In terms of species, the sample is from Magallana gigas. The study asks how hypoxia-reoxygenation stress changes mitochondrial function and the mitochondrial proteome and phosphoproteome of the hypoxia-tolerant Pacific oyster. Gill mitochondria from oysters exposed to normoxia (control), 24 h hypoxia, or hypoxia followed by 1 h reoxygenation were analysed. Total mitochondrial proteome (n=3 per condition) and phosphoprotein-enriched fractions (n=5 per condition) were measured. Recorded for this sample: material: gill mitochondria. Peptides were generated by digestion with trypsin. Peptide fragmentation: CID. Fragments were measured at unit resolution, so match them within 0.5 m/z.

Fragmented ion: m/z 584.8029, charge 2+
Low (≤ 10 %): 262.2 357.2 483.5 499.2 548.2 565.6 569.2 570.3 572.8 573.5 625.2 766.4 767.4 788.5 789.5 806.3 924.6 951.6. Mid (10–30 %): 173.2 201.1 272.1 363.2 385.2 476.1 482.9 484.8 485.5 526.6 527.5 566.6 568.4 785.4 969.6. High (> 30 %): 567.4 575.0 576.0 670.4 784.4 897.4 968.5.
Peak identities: 262.2 is y2+, 363.2 is y3+, 670.4 is y6+, 784.4 is y7+, 897.4 is y8+, 968.5 is y9+, 484.8 is y9++, 201.1 is b2+, 272.1 is b3+, 385.2 is b4+, 499.2 is b5+, 806.3 is b8+, 766.4 is y7-H2O+, 767.4 is y7-NH3+, 951.6 is y9-NH3+, 788.5 is b8-H2O+, 789.5 is b8-NH3+, 173.2 is a2+, 357.2 is a4+, 576.0 is precursor-H2O++, 785.4 is y7+ M+1, 969.6 is y9+ M+1
Matches: {"SIAINSGYTSR": 0.99}
Mods: none
Theoretical neutral mass: 1167.5884 Da
Error: +2.4 ppm
Share of listed intensity explained: 68%
Bonds covered: 6 of 10
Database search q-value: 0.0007
Observed mass: 1167.591 Da
Order taken from the database: S1-I2, S6-Y8, S10-R11